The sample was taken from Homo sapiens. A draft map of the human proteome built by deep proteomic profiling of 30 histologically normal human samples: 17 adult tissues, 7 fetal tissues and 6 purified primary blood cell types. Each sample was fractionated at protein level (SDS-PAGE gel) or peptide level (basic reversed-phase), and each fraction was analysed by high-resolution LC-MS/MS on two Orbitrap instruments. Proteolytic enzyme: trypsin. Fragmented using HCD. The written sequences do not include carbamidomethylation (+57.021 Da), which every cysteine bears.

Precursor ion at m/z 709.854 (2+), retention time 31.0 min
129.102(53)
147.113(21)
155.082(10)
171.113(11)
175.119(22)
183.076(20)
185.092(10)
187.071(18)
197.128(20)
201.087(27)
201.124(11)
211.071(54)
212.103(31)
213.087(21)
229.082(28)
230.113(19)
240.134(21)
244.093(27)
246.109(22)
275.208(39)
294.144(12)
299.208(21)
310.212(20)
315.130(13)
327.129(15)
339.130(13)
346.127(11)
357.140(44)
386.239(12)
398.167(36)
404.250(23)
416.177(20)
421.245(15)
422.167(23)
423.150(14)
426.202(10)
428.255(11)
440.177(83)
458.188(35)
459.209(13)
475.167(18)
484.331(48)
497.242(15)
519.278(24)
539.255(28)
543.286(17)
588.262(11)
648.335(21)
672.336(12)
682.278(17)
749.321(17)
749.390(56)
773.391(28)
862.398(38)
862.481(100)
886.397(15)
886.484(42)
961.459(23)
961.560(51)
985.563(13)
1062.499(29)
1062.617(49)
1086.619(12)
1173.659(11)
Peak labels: 440.177 [b4-H2O], 211.071 [b2-H2O], 129.102 [y1-H2O], 357.140 [b3], 275.208 [y2], 458.188 [b4], 229.082 [b2], 201.087 [a2], 519.278 [y4], 404.250 [y3], 147.113 [y1], 475.167 [int(TEDE)], 459.209 [int(LTED)], 339.130 [b3-H2O], 386.239 [y3-H2O], 346.127 [int(TED)]
Candidates:
1. [Acetyl]-ADQTVLTEDEKK: 99%
Formula: C59H99N15O25 | Intensity explained: 31% | Bond coverage: 7 of 11